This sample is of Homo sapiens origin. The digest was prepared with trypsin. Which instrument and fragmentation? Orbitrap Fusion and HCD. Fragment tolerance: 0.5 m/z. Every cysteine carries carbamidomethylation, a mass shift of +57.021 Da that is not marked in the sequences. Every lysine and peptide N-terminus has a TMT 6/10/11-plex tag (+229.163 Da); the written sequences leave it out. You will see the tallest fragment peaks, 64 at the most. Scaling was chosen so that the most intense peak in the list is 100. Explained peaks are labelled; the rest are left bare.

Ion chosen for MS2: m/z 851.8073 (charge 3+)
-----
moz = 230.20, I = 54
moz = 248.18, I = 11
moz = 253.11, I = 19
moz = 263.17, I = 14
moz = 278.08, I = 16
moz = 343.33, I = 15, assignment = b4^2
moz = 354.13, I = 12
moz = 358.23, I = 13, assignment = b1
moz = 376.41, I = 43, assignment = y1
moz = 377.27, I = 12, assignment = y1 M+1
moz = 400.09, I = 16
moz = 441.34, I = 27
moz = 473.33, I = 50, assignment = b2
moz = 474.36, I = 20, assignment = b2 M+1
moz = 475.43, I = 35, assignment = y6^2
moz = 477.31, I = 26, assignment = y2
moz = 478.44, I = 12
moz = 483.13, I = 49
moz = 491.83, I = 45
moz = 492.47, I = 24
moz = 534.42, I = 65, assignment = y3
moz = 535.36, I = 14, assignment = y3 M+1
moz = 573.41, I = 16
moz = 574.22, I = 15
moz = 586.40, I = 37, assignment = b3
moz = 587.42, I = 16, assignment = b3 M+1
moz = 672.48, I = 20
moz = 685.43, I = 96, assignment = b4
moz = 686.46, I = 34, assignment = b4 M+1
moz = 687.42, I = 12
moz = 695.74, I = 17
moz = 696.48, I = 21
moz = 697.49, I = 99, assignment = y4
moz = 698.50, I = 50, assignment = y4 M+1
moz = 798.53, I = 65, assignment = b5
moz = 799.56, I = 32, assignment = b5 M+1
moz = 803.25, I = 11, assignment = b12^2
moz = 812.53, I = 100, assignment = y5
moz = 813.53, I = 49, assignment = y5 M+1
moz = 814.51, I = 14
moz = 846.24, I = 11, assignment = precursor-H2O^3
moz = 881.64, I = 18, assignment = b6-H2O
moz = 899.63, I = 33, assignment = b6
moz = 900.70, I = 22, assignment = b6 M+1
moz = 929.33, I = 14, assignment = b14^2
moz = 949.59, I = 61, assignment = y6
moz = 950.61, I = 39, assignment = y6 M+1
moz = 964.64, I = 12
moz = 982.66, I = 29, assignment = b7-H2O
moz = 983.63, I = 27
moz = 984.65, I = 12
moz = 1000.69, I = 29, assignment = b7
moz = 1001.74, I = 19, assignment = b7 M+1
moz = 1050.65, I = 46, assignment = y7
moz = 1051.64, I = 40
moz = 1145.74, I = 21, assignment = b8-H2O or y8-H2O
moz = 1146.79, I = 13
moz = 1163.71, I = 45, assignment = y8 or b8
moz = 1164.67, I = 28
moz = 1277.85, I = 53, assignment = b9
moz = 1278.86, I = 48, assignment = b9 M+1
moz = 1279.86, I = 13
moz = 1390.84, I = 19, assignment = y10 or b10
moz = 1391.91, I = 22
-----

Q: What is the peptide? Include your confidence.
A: {"QDIVLTTYNILTHDYGTK": "very high, 99%"}